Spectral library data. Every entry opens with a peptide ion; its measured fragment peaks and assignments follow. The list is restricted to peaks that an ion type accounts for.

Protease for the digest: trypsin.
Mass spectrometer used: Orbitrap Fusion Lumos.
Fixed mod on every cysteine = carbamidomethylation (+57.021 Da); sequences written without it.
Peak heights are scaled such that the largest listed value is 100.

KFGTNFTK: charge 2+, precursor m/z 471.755
120.0806 | 17 F immonium / 129.1019 | 100 y1-H2O / 130.0862 | 14 y1-NH3 / 147.1128 | 23 y1 / 230.1482 | 7 y2-H2O /
248.1599 | 13 y2 / 273.1198 | 5 internal GTN / 395.2286 | 7 y3 / 420.1886 | 10 internal FGTN / 509.2699 | 5 y4 /
531.2573 | 8 b5-NH3 / 548.2850 | 4 b5 / 649.3348 | 8 y6-H2O / 650.3181 | 7 y6-NH3 / 667.3406 | 70 y6 /
695.3524 | 4 b6 / 778.3839 | 5 b7-H2O / 779.3722 | 5 b7-NH3 / 796.3963 | 14 b7 / 814.4067 | 92 y7
Probability: 99%